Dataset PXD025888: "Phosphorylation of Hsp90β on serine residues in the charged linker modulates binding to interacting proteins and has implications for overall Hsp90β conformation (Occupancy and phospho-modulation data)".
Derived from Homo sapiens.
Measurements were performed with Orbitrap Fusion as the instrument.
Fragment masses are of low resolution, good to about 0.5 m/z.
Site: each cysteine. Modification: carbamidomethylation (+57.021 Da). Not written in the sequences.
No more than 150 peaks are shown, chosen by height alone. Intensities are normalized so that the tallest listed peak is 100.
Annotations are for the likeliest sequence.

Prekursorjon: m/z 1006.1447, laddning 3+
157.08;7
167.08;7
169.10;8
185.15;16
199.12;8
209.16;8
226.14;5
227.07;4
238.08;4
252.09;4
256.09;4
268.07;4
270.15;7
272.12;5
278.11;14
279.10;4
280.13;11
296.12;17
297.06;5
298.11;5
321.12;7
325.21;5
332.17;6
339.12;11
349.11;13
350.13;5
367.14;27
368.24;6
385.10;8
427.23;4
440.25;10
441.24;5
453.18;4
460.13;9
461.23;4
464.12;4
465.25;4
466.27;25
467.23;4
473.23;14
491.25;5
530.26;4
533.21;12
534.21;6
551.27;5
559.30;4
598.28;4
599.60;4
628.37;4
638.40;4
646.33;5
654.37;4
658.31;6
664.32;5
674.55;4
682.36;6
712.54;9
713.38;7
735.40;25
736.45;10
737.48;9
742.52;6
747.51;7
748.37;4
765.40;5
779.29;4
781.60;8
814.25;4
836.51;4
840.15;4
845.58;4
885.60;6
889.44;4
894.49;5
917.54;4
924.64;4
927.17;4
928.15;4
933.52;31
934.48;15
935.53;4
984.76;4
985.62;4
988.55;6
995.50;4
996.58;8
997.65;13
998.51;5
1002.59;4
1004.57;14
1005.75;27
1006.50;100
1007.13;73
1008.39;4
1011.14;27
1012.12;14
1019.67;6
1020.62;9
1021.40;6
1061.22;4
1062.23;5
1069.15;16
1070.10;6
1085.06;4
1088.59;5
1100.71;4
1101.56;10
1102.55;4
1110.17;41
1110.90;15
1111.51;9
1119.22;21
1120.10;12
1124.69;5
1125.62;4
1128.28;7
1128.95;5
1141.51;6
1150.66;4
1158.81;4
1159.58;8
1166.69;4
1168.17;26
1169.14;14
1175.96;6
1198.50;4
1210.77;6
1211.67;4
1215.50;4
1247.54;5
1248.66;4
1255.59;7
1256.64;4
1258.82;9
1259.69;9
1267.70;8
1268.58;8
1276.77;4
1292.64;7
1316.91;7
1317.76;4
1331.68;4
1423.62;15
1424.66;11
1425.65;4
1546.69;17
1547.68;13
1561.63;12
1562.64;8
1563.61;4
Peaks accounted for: 272.12 y2 +PR, 440.25 y4 +PA, 638.40 y6 +PT, 735.40 y7 +P, 836.51 y8 +T, 933.52 y9 +P, 1198.50 y12 +GHA, 1255.59 y13 +G, 1423.62 y15 +PA, 712.54 y15^2, 1069.15 y21^2, 1168.17 y23^2 +PT, 1316.91 y26^2 +PSI, 385.10 b4, 682.36 b7 +PSI, 325.21 y3-H2O, 296.12 b3-H2O, 367.14 b4-H2O, 551.27 b6-H2O, 889.44 b19-H3PO4^2, 199.12 a2, 368.24 b4-H2O iso1, 736.45 y7 iso1, 934.48 y9 iso1, 1256.64 y13 iso1, 1424.66 y15 iso1
Peptide matches:
1) EPSAPSIPTPAYQSS[Phospho]PAGGHAPTPPTPAPR: 55%
2) EPSAPSIPTPAY[Phospho]QSSPAGGHAPTPPTPAPR: 30%
3) EPSAPSIPTPAYQS[Phospho]SPAGGHAPTPPTPAPR: 10%
The site of the modification is ambiguous.
Source protein: Programmed cell death 6-interacting protein (PDCD6IP, Q8WUM4); Protein's organism: Homo sapiens; Neutral mass: 3015.412 Da